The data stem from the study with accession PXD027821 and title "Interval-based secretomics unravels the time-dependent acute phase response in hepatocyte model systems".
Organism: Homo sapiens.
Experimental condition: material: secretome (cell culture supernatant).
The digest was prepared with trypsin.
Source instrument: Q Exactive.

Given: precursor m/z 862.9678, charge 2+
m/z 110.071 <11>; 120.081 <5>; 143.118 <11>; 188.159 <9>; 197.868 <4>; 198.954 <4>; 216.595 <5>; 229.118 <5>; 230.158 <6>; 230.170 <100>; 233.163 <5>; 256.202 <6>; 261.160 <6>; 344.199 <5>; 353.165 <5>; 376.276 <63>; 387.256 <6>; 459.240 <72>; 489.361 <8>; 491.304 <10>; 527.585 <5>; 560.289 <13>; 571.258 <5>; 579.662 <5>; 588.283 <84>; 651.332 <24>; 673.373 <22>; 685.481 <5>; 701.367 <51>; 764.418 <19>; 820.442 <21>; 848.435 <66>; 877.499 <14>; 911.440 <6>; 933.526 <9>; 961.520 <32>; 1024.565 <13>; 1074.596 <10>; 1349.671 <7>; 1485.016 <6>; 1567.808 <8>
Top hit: [TMT6plex]-GGDEIFLLC[Carbamidomethyl]DK[TMT6plex] - 99%
Chemical formula: C71[13C]8H127N15[15N]2O23S | Monoisotopic mass: 1723.9221 Da | Mass error: -0.6 ppm | Bond coverage: 8 of 10 | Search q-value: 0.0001 | Neutral mass: 1723.921 Da
Fragment annotation: imm. F (120.081), intact tag (230.170), int IF-CO (233.163), int IF (261.160), y1 (376.276), b3 (459.240), y2 (491.304), a4 (560.289), b4 (588.283), y3 (651.332), a5 (673.373), b5 (701.367), y4 (764.418), a6 (820.442), b6 (848.435), y5 (877.499), a7 (933.526), b7 (961.520), y6 (1024.565), b8 (1074.596), b10 (1349.671)